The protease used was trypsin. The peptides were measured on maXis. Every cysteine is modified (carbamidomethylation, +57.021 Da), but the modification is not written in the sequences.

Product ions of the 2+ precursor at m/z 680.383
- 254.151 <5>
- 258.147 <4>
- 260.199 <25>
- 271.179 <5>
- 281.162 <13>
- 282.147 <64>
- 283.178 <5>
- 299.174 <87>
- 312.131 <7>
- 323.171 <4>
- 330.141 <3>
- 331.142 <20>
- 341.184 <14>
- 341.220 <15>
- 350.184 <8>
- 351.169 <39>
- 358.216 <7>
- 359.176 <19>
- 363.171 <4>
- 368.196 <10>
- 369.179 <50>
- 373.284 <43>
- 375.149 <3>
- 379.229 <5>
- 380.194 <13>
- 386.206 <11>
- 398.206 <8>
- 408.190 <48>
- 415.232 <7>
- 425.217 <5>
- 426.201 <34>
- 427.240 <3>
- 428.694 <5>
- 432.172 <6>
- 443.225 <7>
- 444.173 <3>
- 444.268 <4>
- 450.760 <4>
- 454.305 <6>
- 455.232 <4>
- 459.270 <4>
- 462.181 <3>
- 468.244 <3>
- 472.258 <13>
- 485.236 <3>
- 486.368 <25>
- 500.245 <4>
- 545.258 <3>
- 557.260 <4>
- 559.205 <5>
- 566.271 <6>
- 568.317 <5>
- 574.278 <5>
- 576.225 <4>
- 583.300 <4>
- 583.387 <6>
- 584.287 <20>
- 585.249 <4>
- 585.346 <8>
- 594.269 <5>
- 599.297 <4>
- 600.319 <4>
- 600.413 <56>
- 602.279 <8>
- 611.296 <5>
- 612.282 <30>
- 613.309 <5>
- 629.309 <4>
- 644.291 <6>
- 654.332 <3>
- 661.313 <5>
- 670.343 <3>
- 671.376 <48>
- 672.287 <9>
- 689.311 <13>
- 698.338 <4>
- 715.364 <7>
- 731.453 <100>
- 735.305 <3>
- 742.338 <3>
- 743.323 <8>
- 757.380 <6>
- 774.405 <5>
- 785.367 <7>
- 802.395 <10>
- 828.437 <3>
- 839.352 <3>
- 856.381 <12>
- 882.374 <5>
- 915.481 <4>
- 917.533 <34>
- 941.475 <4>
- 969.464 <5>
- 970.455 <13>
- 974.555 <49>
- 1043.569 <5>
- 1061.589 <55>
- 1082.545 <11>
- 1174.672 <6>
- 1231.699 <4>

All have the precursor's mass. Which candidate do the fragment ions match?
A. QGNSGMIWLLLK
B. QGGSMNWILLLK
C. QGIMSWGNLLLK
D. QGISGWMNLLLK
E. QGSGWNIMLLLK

Candidate D. The matched b and y ions number 5 for A, 6 for B, 8 for C, 15 for D and 6 for E.

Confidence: very high, 99%
What each peak is:
  258.147 internal GIS
  260.199 y2
  271.179 a3
  281.162 b3-H2O
  282.147 b3-NH3
  299.174 b3
  331.142 internal SGW
  341.220 internal NLL
  359.176 internal MNL
  368.196 b4-H2O
  369.179 b4-NH3
  373.284 y3
  375.149 internal GWM
  386.206 b4
  415.232 a5
  425.217 b5-H2O
  426.201 b5-NH3
  432.172 internal WMN
  443.225 b5
  450.760 y7-NH3(2+)
  454.305 internal NLLL
  459.270 y7(2+)
  462.181 internal SGWM
  486.368 y4
  545.258 internal WMNL
  583.387 y5-NH3
  600.413 y5
  611.296 b6-H2O
  612.282 b6-NH3
  629.309 b6
  671.376 parent-H2O(2+)
  731.453 y6
  742.338 b7-H2O
  743.323 b7-NH3
  856.381 b8-H2O
  917.533 y7
  969.464 b9-H2O
  970.455 b9-NH3
  974.555 y8
  1043.569 y9-H2O
  1061.589 y9
  1082.545 b10-H2O
  1174.672 y10
  1231.699 y11